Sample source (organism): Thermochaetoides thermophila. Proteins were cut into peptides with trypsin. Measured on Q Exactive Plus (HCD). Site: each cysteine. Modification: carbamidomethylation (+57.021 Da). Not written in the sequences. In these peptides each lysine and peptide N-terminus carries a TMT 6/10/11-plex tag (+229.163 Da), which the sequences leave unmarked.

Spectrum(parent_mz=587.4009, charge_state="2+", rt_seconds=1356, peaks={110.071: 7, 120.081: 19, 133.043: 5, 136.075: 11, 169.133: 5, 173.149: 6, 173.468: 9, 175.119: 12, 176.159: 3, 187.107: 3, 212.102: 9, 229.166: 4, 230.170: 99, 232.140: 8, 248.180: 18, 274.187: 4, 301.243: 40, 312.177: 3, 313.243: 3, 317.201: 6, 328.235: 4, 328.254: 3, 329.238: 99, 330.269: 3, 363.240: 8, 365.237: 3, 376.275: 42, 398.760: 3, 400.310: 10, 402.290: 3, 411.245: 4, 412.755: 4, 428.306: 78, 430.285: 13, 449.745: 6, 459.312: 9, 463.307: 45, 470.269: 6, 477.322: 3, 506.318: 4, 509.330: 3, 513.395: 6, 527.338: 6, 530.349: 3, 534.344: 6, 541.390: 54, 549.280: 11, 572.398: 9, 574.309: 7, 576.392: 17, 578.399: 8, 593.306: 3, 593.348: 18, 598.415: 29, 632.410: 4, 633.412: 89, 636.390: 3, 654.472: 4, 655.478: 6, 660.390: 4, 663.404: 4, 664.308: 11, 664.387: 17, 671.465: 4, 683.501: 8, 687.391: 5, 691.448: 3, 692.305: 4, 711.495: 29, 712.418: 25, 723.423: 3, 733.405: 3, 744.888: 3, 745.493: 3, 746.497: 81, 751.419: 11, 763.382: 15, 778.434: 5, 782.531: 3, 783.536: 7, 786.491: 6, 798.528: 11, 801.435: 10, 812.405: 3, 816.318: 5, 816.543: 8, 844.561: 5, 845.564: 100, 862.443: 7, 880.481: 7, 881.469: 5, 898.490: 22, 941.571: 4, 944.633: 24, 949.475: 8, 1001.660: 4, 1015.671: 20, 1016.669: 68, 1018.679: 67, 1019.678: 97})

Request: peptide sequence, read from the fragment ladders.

Precursor m/z 587.4009, charge 2+, neutral mass 1172.787 Da.

y series | from C-terminus | start H2O + H+ (19.018):
y1 376.275: +357.257 = K(+229.16)
y2 463.307: +87.032 = S
y3 576.392: +113.085 = L/I
y4 633.412: +57.020 = G
y5 746.497: +113.085 = L/I
y6 845.564: +99.067 = V
Final y -> MH+: 328.23 = V with the terminal +229.16

With a proton (1.007) as the starting point, the b ladder from the N-terminus reads:
b1 329.238: +328.231 = V with the terminal +229.16
b2 428.306: +99.068 = V
b3 541.390: +113.084 = L/I
b4 598.415: +57.025 = G
b5 711.495: +113.080 = L/I
b6 798.528: +87.033 = S
Subtract the last b ion from the whole peptide (MH+, less water): 357.26 = K(+229.16)

The sequence assigned to this spectrum is VVLGISK, and its computed mass is 1172.790 Da. These steps cannot tell L from I.

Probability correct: 0.99
Fragment ions:
230.170: tag ion
301.243: a1
329.238: b1
365.237: y5-NH3++
376.275: y1
400.310: a2
428.306: b2
463.307: y2
513.395: a3
541.390: b3
576.392: y3
578.399: parent-H2O++
598.415: b4
633.412: y4
683.501: a5
711.495: b5
746.497: y5
798.528: b6
845.564: y6